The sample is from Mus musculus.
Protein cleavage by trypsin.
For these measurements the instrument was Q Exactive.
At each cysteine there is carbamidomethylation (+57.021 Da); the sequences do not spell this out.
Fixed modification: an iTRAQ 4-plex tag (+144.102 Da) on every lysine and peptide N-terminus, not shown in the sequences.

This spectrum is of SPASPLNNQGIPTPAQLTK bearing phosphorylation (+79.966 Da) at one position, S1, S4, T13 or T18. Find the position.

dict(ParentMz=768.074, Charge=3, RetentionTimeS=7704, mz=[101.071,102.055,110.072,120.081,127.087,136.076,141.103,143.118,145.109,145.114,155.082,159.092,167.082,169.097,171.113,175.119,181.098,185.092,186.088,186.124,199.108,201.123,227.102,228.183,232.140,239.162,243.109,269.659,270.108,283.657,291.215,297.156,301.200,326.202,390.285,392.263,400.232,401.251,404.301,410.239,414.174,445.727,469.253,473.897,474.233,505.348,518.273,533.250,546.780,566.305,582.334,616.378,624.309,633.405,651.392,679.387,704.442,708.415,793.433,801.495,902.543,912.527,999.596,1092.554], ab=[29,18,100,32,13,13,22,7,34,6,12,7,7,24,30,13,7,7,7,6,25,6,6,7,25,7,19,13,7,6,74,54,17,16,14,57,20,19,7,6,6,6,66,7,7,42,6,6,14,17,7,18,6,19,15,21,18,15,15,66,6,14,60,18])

The modified site is S4, giving SPAS[Phospho]PLNNQGIPTPAQLTK. The ions b_1 at 232.140 and b_3 at 400.232 fit S4 and not S1. The modification must be on S4, not on T13, to fit y_7 at 902.543 and y_8 at 999.596. The signal assigned to y_2 at 392.263, y_6 at 801.495 and y_8 at 999.596 is compatible with S4 and not with T18.

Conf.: confident, 99%
Assignments: 291.215 is y_1, 392.263 is y_2, 505.348 is y_3, 633.405 is y_4, 704.442 is y_5, 801.495 is y_6, 401.251 is y_6++, 902.543 is y_7, 999.596 is y_8, 232.140 is b_1, 400.232 is b_3, 616.378 is y_4-NH3, 469.253 is b_4-H3PO4, 566.305 is b_5-H3PO4, 679.387 is b_6-H3PO4, 793.433 is b_7-H3PO4, 1092.554 is b_10-H3PO4, 301.200 is a_2, 141.103 is int PA-CO, 143.118 is int GI-CO, 169.097 is int PA, 171.113 is int GI, 181.098 is int PT-H2O, 186.088 is int QG, 199.108 is int PT, 243.109 is int NQ, 297.156 is int PAQ, 410.239 is int PAQL, 414.174 is int NNQG, 624.309 is int PLNNQG, 101.071 is imm(Q), 145.109 is whole tag